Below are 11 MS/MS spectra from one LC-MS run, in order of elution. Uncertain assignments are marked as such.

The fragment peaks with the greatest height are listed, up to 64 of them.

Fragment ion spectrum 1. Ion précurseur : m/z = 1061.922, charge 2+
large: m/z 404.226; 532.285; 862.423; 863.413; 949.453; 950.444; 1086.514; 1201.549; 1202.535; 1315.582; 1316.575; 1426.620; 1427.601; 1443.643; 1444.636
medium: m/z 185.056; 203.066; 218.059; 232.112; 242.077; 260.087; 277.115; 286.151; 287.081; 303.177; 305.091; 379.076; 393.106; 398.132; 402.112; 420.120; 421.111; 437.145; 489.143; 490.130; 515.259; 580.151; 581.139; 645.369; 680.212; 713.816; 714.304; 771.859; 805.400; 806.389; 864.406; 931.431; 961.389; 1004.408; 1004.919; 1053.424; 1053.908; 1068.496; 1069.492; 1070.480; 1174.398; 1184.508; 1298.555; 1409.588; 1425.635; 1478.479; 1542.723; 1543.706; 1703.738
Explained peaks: 185.06 b2-H2O, 203.07 b2, 218.06 internal GC[Carbamidomethyl], 242.08 b3-H2O, 260.09 b3, 286.15 y2-NH3, 287.08 internal SGC[Carbamidomethyl]-H2O, 303.18 y2, 305.09 internal SGC[Carbamidomethyl], 402.11 b4-H2O, 404.23 y3, 420.12 b4, 515.26 y4-NH3, 532.29 y4, 580.15 b5, 645.37 y5, 713.82 y12-H2O²⁺, 714.30 y12-NH3²⁺, 805.40 y6, 862.42 y7, 949.45 y8, 1004.41 y17²⁺, 1004.92 y17²⁺+i, 1068.50 y9-H2O, 1069.49 y9-NH3, 1086.51 y9, 1174.40 b10, 1184.51 y10-NH3, 1201.55 y10, 1298.56 y11-NH3, 1315.58 y11, 1316.58 y11+i, 1426.62 y12-H2O, 1427.60 y12-NH3, 1444.64 y12, 1478.48 b13, 1543.71 y13, 1703.74 y14
Likeliest peptide: DSGC[Carbamidomethyl]C[Carbamidomethyl]VQ[Deamidated]NDHSGC[Carbamidomethyl]IQTQR
Confidence in the match: uncertain
Also possible: DSGC[Carbamidomethyl]C[Carbamidomethyl]VQN[Deamidated]DHSGC[Carbamidomethyl]IQTQR [outside chance]
Observed mass: 2121.829 Da

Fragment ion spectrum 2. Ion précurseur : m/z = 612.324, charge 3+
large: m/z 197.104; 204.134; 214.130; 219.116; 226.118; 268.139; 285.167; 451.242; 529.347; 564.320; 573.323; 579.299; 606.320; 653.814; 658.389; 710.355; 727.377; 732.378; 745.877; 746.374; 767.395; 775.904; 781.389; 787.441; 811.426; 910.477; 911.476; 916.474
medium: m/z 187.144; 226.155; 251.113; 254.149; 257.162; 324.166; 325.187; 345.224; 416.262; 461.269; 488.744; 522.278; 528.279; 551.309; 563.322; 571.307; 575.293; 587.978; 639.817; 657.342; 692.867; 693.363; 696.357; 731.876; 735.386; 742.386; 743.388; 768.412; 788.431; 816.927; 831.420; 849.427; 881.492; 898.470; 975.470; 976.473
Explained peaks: none made
Likeliest peptide: not identified
Observed mass: 1833.950 Da

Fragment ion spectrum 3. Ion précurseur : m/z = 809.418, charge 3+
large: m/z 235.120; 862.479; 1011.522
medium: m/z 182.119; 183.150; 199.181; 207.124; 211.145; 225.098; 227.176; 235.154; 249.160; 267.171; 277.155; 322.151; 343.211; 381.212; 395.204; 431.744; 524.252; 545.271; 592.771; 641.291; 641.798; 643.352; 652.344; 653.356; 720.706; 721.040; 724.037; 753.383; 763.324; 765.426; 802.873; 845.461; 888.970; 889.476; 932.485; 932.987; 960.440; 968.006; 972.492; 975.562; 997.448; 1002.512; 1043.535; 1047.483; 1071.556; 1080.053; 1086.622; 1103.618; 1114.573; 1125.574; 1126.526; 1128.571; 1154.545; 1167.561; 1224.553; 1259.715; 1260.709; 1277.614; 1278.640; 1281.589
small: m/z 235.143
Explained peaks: 183.15 internal IP-CO, 207.12 internal PH-CO, 211.15 internal IP, 225.10 internal HS, 235.12 internal PH, 322.15 internal PHS, 381.21 internal PVSP, 395.20 y3, 431.74 y7²⁺, 524.25 y4, 652.34 y5, 765.43 y6, 845.46 y7-NH3, 862.48 y7, 888.97 y16²⁺, 889.48 y16²⁺+i, 932.49 y17²⁺, 932.99 y17²⁺+i, 968.01 y18²⁺, 975.56 y8, 1002.51 y19-H2O²⁺, 1011.52 y19²⁺, 1080.05 y20²⁺, 1103.62 y9, 1128.57 y21²⁺, 1167.56 b12, 1224.55 b13, 1259.72 y11, 1260.71 y11+i
Likeliest peptide: GIPHSASPVSPDGVQIPLKEYGR with a sodium ion in place of a proton (+21.982 Da) (unlocalised)
Confidence in the match: probable
Observed mass: 2425.232 Da

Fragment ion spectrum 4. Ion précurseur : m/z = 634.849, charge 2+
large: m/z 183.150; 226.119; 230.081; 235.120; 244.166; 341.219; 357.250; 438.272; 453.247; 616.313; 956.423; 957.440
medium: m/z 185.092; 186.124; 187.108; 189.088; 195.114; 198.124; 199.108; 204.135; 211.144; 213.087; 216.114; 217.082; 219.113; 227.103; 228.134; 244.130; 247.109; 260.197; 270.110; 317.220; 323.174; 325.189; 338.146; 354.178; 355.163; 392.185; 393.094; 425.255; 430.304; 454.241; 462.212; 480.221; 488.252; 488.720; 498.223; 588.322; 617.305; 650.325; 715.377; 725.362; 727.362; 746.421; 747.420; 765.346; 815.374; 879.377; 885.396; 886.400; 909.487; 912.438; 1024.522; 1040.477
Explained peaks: none made
Likeliest peptide: no peptide assigned
Observed mass: 1267.683 Da

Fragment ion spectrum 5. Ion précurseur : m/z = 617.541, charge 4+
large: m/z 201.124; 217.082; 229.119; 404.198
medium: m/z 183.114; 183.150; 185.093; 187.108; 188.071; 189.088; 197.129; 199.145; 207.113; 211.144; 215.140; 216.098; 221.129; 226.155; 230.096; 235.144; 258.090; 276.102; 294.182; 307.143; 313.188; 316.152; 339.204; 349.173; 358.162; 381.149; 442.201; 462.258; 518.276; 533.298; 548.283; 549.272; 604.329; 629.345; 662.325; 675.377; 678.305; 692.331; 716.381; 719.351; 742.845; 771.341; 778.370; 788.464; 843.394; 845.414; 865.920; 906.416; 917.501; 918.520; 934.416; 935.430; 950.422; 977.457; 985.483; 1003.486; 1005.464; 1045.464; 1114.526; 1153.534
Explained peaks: none made
Likeliest peptide: unidentified
Observed mass: 2466.135 Da

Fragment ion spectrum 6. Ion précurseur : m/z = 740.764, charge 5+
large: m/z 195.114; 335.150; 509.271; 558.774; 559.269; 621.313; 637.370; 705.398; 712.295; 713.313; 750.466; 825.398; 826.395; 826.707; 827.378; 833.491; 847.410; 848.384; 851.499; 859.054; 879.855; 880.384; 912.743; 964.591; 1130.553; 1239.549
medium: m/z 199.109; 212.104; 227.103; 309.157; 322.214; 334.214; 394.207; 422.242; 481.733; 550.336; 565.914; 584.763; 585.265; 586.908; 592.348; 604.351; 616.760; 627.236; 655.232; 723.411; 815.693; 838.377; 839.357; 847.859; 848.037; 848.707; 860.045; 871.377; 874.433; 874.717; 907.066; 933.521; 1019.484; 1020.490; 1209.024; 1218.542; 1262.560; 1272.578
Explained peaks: 309.16 internal PPN, 422.24 internal PPNL, 509.27 internal PPNLS, 550.34 b5, 621.31 y5, 637.37 b6, 815.69 y21³⁺, 833.49 b8-H2O, 847.41 y7, 848.04 y22³⁺, 851.50 b8, 879.86 y15²⁺, 880.38 y23³⁺, 912.74 y24³⁺, 964.59 b9, 1262.56 y22-H2O²⁺
Likeliest peptide: KPPNLSITIPPPEKETQAPGEQDSM[Oxidation]LPEGFQNR and a potassium ion in place of a proton (+37.956 Da), position not fixed by the fragments
Confidence in the match: outside chance
Observed mass: 3698.784 Da

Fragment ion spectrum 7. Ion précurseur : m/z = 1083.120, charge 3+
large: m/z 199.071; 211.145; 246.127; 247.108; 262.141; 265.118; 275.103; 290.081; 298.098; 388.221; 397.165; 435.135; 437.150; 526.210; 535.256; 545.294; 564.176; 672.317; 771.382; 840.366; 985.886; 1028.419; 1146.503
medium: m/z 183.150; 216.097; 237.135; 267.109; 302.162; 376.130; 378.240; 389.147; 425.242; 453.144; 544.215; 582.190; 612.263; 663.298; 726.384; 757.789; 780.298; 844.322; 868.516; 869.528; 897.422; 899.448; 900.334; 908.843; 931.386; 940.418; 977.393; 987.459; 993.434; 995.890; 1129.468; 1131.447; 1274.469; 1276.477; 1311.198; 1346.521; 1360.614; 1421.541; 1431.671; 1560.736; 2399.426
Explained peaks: 216.10 internal SQ, 237.14 internal VH, 262.14 y2, 265.12 a2, 267.11 internal HE, 275.10 b2-H2O, 290.08 internal C[Carbamidomethyl]E, 298.10 internal HC[Carbamidomethyl], 376.13 internal C[Carbamidomethyl]SQ, 397.17 internal VHC[Carbamidomethyl], 435.14 b3-H2O, 437.15 internal C[Carbamidomethyl]EF, 453.14 b3, 526.21 internal HC[Carbamidomethyl]LD, 535.26 y4, 564.18 b4-H2O, 582.19 b4, 672.32 y5, 771.38 y6, 844.32 b12²⁺, 899.45 y7, 908.84 b13²⁺, 985.89 b15-H2O²⁺, 987.46 y16²⁺, 1129.47 y9-NH3, 1131.45 b17²⁺, 1146.50 y9, 1274.47 b9, 1360.61 y11, 1421.54 b10, 1431.67 y12, 1560.74 y13
Likeliest peptide: EYC[Carbamidomethyl]EFMH[Carbamidomethyl]GYFHEEATLC[Carbamidomethyl]SQVHC[Carbamidomethyl]LDK
Confidence in the match: outside chance
Also possible: EYC[Carbamidomethyl]EFM[Carbamidomethyl]HGYFHEEATLC[Carbamidomethyl]SQVHC[Carbamidomethyl]LDK [outside chance]
Observed mass: 3246.338 Da

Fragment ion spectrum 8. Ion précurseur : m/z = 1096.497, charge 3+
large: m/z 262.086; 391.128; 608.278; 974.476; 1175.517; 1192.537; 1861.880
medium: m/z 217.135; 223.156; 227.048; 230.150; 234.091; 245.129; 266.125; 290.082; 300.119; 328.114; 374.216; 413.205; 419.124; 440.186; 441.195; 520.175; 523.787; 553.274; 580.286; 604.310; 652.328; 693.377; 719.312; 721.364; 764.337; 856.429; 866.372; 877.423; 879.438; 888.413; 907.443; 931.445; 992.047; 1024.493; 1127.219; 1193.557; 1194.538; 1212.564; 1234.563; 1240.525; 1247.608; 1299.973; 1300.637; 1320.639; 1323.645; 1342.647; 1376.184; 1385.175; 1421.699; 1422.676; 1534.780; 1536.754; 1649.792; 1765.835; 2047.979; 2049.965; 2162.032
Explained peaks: 230.15 internal TK, 234.09 a2, 262.09 b2, 266.13 internal GAH, 290.08 internal C[Carbamidomethyl]E, 328.11 internal PDD, 374.22 y3, 391.13 b3, 419.12 internal C[Carbamidomethyl]EE, 520.18 b4, 604.31 y5, 764.34 y6, 877.42 y7, 931.45 y15²⁺, 974.48 y8, 1024.49 y16²⁺, 1175.52 y9-NH3, 1192.54 y9, 1240.53 b12, 1300.64 y22²⁺, 1320.64 y10, 1421.70 y11, 1534.78 y12, 1649.79 y13, 1861.88 y15, 2047.98 y16
Likeliest peptide: TC[Carbamidomethyl]EEPASSGAHIWPDDITKW[Dioxidation]PIC[Carbamidomethyl]TEQAR
Confidence in the match: probable
Matched intensity: 58%
Observed mass: 3286.469 Da
Residues the ladder does not order: T1-C2, P5-A6, S7-I12, P14-D15, T24-E25, Q26-R28

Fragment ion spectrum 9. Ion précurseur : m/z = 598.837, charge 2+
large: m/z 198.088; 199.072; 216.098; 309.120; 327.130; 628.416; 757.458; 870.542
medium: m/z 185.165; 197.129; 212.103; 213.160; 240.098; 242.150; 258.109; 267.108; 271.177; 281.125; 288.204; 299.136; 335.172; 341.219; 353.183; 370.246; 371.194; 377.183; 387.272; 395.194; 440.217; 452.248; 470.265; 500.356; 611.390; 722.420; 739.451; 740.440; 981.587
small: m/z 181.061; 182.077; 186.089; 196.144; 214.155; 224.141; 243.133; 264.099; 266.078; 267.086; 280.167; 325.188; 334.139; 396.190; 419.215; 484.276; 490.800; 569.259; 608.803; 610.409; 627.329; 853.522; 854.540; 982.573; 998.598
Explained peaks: 181.06 b2-H2O, 185.17 internal LV-CO, 186.09 internal GQ, 199.07 b2, 213.16 internal LV, 214.16 internal QI-CO, 240.10 internal EQ-H2O, 242.15 internal QI, 243.13 internal IE, 258.11 internal EQ, 271.18 y2-NH3, 288.20 y2, 299.14 a3, 309.12 b3-H2O, 327.13 b3, 341.22 internal QLV, 353.18 internal QIE-H2O, 370.25 y3-NH3, 371.19 internal QIE, 387.27 y3, 440.22 b4, 470.27 internal EQLV, 484.28 internal IEQL, 490.80 y8-H2O²⁺, 500.36 y4, 569.26 b5, 611.39 y5-NH3, 628.42 y5, 739.45 y6-H2O, 757.46 y6, 853.52 y7-NH3, 870.54 y7, 998.60 y8
Likeliest peptide: [Delta:H(2)C(2)]-DGQIEQLVLR
Confidence in the match: probable
Matched intensity: 70%
Observed mass: 1195.659 Da
Residues the ladder does not order: D1-G2, L9-R10

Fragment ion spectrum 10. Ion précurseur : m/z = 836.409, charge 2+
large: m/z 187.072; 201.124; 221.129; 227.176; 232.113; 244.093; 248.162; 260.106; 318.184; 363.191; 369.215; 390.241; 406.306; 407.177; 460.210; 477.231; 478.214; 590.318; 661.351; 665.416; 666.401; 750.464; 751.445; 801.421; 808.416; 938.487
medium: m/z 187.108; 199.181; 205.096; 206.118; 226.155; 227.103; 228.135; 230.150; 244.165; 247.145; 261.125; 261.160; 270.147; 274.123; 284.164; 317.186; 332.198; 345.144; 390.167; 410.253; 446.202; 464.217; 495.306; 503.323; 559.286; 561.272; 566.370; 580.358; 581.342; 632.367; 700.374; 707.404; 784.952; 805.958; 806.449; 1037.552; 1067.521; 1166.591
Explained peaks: 230.15 y2-H2O, 244.09 internal GEG, 248.16 y2, 318.18 internal GFL, 332.20 internal FAI, 345.14 b4, 363.19 y3, 407.18 internal C[Carbamidomethyl]VF, 460.21 y4-NH3, 477.23 y4, 478.21 internal GFLC[Carbamidomethyl], 590.32 y5, 661.35 y6, 808.42 y7, 1067.52 y9
Likeliest peptide: TGEGFLC[Carbamidomethyl]VFAINN[Deamidated]TK
Confidence in the match: secure
Matched intensity: 30%
Observed mass: 1670.803 Da
Residues the ladder does not order: T1-G4, F5-L6, C7-V8, T14-K15

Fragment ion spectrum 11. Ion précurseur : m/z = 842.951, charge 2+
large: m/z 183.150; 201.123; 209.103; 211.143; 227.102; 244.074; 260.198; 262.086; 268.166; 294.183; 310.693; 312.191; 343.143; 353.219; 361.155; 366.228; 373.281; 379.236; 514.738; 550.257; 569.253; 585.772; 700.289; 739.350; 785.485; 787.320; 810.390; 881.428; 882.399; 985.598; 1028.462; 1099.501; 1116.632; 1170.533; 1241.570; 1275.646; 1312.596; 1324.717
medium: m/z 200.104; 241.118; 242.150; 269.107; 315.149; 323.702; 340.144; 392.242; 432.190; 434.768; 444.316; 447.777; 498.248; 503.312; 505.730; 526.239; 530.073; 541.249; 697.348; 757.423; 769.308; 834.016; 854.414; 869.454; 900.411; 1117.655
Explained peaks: 200.10 internal QA, 201.12 internal SL, 209.10 internal AH, 242.15 internal LQ, 244.07 b2-H2O, 260.20 y2, 262.09 b2, 269.11 internal HM, 340.14 internal AHM, 343.14 b3-H2O, 361.16 b3, 373.28 y3, 432.19 b4, 444.32 y4, 505.73 b9-H2O²⁺, 514.74 b9²⁺, 541.25 b10-H2O²⁺, 550.26 b10²⁺, 569.25 b5, 585.77 b11²⁺, 700.29 b6, 769.31 b7-H2O, 785.49 y8, 787.32 b7, 882.40 b8-H2O, 900.41 b8, 985.60 y10, 1028.46 b9, 1099.50 b10, 1116.63 y11, 1170.53 b11, 1241.57 b12, 1312.60 b13, 1324.72 y13
Likeliest peptide: [Carbamyl]-MSVAHMSLQAAAALLK
Confidence in the match: probable
Matched intensity: 58%
Observed mass: 1683.887 Da
Residues the ladder does not order: M1-S2, L15-K16

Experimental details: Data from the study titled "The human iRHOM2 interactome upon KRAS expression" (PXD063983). Organism(s): Homo sapiens. The protease here was trypsin. The fragmentation method was HCD, and the measurements were made on Q Exactive.